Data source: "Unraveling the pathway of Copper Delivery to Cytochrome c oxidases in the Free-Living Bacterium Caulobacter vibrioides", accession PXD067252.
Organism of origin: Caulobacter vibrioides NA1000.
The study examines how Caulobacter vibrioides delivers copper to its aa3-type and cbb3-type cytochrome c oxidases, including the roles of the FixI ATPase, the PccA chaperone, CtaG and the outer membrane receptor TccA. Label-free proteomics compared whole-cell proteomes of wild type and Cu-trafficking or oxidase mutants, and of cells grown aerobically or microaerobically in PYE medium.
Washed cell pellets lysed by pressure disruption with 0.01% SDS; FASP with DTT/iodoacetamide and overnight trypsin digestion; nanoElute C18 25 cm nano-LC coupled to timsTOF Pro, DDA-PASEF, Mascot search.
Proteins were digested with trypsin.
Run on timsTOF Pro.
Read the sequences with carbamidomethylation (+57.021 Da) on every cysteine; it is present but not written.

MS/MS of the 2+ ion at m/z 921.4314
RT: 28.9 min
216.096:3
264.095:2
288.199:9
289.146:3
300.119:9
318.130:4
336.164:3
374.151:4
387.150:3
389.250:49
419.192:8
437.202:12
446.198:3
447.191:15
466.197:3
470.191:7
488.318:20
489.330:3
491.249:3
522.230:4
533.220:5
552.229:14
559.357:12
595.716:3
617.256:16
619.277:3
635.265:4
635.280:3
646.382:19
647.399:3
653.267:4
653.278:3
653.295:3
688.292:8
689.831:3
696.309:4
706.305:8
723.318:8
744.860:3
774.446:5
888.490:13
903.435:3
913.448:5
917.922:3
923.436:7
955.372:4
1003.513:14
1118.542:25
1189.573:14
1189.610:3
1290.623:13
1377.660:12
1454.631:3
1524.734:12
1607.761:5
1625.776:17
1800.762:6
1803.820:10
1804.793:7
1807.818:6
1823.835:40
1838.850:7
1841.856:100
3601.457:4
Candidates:
* SQ(deam)TFSTADDNQSAVTIR - probable
Elemental formula: C75H120N22O32 | Theoretical neutral mass: 1840.8439 Da | Bonds covered: 14 of 16 | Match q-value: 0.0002 | Protein: Chaperone protein DnaK (dnaK, P20442) | Location: 418-434 | Measured neutral mass: 1840.848 Da | Residues the ladder does not order: S1-Q2, I16-R17
Fragment matches: 288.199 = y2 | 389.250 = y3 | 488.318 = y4 | 559.357 = y5 | 646.382 = y6 | 774.446 = y7 | 888.490 = y8 | 1003.513 = y9 | 1118.542 = y10 | 1189.573 = y11 | 1290.623 = y12 | 1377.660 = y13 | 1524.734 = y14 | 1625.776 = y15 | 318.130 = b3 | 552.229 = b5 | 653.278 = b6 | 1607.761 = y15-H2O | 300.119 = b3-H2O | 447.191 = b4-H2O | 635.265 = b6-H2O | 706.305 = b7-H2O | 1841.856 = precursor | 216.096 = internal QS | 437.202 = internal TFST